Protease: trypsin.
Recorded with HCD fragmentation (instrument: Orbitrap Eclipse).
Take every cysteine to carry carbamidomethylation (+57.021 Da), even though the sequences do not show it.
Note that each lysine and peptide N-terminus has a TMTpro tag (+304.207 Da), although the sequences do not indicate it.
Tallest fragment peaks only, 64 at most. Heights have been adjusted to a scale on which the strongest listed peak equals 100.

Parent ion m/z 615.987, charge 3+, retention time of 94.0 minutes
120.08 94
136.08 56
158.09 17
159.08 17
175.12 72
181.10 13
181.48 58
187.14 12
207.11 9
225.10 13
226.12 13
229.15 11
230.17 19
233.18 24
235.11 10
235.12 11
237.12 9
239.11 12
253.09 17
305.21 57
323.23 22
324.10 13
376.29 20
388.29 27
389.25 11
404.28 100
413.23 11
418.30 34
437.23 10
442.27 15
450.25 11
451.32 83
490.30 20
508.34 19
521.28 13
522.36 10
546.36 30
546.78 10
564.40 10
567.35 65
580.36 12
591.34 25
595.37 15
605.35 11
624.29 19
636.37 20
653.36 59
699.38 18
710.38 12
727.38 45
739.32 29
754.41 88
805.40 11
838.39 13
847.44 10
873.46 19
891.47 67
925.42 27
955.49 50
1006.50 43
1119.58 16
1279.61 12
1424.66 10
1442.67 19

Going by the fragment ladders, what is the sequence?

The neutral mass calculated from the precursor m/z 615.987 and charge 3+ is 1844.939 Da.

For the y series, read from the C-terminus and start from water plus a proton (19.018):
y1 175.12: +156.10 = R
y3 389.25: +214.13 = possibly L/I + T
y4 490.30: +101.05 = T
y5 653.36: +163.06 = Y
y6 754.41: +101.05 = T
y7 891.47: +137.06 = H
y8 1006.50: +115.03 = D
y9 1119.58: +113.08 = L/I
y10 1279.61: +160.03 = C(+57.02)
y11 1442.67: +163.06 = Y
MH+ minus the last y ion: 403.28 = V with the terminal +304.21

Here is the b series, read from the N-terminus and starting from a proton (1.007):
b1 404.28: +403.27 = V with the terminal +304.21
b2 567.35: +163.07 = Y
b3 727.38: +160.03 = C(+57.02)
b5 955.49: +228.11 = possibly D + L/I, or E + V, or M + P

So far the sequence reads VYCLDHTYT<214.13>R, with masses in place of the unread parts. L stands for leucine or isoleucine, which have the same mass.

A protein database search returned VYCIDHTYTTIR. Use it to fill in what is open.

214.13 Da is TI, whose residues add up to 214.132.
Total: 1844.942 Da calculated, 1844.939 Da from the precursor.

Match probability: 0.99
Ions assigned: immonium Y (136.08); y1-NH3 (158.09); y1 (175.12); int(DH-CO) (225.10); int(HT) (239.11); int(DH) (253.09); cleaved tag (305.21); int(YC) (324.10); a1 (376.29); y3 (389.25); b1 (404.28); y7-H2O 2+ (437.23); y4 (490.30); b6 2+ (546.78); b2 (567.35); y5 (653.36); a3 (699.38); b3 (727.38); y6 (754.41); y7-H2O (873.46); y7 (891.47); b5 (955.49); y8 (1006.50); y9 (1119.58); y10 (1279.61); y11-H2O (1424.66); y11 (1442.67)